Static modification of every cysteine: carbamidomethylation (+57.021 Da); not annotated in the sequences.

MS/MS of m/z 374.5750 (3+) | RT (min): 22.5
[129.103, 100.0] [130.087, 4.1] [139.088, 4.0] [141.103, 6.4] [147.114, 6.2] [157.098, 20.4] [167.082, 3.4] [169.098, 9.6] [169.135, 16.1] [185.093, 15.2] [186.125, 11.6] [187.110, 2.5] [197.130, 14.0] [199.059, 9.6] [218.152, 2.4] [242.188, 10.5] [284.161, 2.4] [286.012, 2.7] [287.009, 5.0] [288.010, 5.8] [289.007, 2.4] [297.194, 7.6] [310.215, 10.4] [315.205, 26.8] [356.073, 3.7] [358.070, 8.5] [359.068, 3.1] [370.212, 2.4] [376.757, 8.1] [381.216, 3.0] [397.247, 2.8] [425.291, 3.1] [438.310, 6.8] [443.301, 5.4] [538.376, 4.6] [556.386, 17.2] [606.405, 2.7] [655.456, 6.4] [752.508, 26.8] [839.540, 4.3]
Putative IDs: {"GKPSPVLKPAK": "very strong, 99%"}
PTMs: none | Mass error: +5.6 ppm | Intensity explained: 66% | Bonds covered: 9 of 10 | Order not shown by the fragments: G1-K2
Explained peaks:
[129.103, 100.0][y(1)-H2O] [130.087, 4.1][y(1)-NH3] [139.088, 4.0][?] [141.103, 6.4][?] [147.114, 6.2][y(1)] [157.098, 20.4][?] [167.082, 3.4][?] [169.098, 9.6][b(2)-NH3] [169.135, 16.1][?] [185.093, 15.2][?] [186.125, 11.6][b(2)] [187.110, 2.5][?] [197.130, 14.0][?] [199.059, 9.6][?] [218.152, 2.4][y(2)] [242.188, 10.5][?] [284.161, 2.4][int. SPV] [286.012, 2.7][?] [287.009, 5.0][?] [288.010, 5.8][?] [289.007, 2.4][?] [297.194, 7.6][y(3)-H2O] [310.215, 10.4][int. PVL] [315.205, 26.8][y(3)] [356.073, 3.7][?] [358.070, 8.5][?] [359.068, 3.1][?] [370.212, 2.4][b(4)] [376.757, 8.1][y(7) 2+] [381.216, 3.0][int. PSPV] [397.247, 2.8][int. SPVL] [425.291, 3.1][y(4)-H2O] [438.310, 6.8][int. PVLK] [443.301, 5.4][y(4)] [538.376, 4.6][?] [556.386, 17.2][y(5)] [606.405, 2.7][int. PVLKPA] [655.456, 6.4][y(6)] [752.508, 26.8][y(7)] [839.540, 4.3][y(8)]

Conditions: The sample comes from Homo sapiens. Note that fragmentation was by HCD.